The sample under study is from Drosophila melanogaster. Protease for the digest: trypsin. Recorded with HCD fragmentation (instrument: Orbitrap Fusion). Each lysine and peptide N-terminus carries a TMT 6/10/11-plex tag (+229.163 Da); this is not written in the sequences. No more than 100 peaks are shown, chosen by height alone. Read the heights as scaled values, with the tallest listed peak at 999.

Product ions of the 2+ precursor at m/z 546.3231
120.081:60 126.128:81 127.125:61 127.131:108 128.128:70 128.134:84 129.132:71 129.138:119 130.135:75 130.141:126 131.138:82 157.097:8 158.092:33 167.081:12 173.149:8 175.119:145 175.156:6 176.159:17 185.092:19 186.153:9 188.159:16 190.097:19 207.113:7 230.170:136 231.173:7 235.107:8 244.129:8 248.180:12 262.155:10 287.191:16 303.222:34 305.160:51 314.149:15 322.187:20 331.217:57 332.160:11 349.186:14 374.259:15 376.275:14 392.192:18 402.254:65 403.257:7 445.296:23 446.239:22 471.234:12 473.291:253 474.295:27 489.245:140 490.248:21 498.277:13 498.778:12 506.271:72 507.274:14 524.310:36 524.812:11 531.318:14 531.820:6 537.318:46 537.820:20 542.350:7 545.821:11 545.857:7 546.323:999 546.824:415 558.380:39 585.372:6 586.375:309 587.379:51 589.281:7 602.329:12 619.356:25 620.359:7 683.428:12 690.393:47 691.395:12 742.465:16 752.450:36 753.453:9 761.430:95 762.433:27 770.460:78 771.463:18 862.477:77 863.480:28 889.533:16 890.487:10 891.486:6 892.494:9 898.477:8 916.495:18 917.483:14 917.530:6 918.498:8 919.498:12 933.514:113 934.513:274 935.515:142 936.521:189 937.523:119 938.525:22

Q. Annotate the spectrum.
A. 175.119 is y1 +R | 322.187 is y2 +F | 506.271 is y4 +PS | 619.356 is y5 +L | 690.393 is y6 +A | 761.430 is y7 +A | 331.217 is b1 +T | 402.254 is b2 +A | 473.291 is b3 +A | 586.375 is b4 +L | 683.428 is b5 +P | 770.460 is b6 +S | 917.530 is b7 +F | 158.092 is y1-NH3 | 305.160 is y2-NH3 | 392.192 is y3-NH3 | 489.245 is y4-NH3 | 602.329 is y5-NH3 | 752.450 is b6-H2O | 303.222 is a1 | 374.259 is a2 | 445.296 is a3 | 558.380 is a4 | 742.465 is a6 | 889.533 is a7 | 537.318 is precursor-H2O²⁺ | 546.323 is precursor²⁺ | 157.097 is internal-PS-CO | 167.081 is internal-PS-H2O | 185.092 is internal-PS | 207.113 is internal-SF-CO | 235.107 is internal-SF | 314.149 is internal-PSF-H2O | 332.160 is internal-PSF | 120.081 is F immonium | 230.170 is whole tag | 126.128 is reporter | 127.125 is reporter | 127.131 is reporter | 128.128 is reporter | 128.134 is reporter | 129.132 is reporter | 129.138 is reporter | 130.135 is reporter | 130.141 is reporter | 131.138 is reporter | 231.173 is whole tag+i | 403.257 is b2+i | 474.295 is b3+i | 490.248 is y4-NH3+i | 507.274 is y4+i | 537.820 is precursor-H2O²⁺+i | 546.824 is precursor²⁺+i | 587.379 is b4+i | 620.359 is y5+i | 691.395 is y6+i | 753.453 is b6-H2O+i | 762.433 is y7+i | 771.463 is b6+i

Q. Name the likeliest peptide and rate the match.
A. TAALPSFR
ID confidence: secure, 99%
Alternatives: n/a